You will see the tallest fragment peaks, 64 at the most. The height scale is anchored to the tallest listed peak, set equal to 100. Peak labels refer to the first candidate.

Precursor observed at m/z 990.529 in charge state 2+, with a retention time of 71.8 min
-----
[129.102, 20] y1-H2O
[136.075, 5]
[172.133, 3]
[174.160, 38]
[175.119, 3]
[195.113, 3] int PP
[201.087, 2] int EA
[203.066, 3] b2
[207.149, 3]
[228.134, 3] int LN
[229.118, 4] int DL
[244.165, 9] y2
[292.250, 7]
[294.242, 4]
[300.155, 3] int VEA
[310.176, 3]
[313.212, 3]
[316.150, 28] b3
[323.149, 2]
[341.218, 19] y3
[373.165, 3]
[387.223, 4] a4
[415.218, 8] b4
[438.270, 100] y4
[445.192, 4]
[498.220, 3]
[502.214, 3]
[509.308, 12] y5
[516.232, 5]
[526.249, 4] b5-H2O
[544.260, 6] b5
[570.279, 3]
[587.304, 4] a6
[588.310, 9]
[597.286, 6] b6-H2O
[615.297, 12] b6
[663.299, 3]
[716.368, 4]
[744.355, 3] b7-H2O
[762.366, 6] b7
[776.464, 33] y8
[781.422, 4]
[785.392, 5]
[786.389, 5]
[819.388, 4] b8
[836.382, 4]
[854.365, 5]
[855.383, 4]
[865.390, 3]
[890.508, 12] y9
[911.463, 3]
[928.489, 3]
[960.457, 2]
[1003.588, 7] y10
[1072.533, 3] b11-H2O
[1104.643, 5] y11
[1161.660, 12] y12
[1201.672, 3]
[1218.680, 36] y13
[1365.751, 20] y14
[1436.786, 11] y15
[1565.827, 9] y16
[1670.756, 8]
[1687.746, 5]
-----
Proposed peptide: SDLVEAFGGTLNPGLAPPPK
How sure: 99%
PTMs: none
Elemental formula: C90H142N22O28
Calculated mass: 1979.0364 Da
Bond coverage: 15 of 19
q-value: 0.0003
From protein: Ammonium permease (FRP3, A0A1D8PHP8)
Protein's organism: Candida albicans
Observed mass: 1979.043 Da
Order not fixed by the main ion series: S1-D2, P13-L15, P19-K20

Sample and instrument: Sample origin: Candida albicans. The sample: strain: SC5314; material: biofilm-derived extracellular vesicles; medium: RPMI 1640 with HEPES; time: 48 h biofilm growth. The peptides result from digestion with trypsin. MS/MS acquired on Q Exactive HF.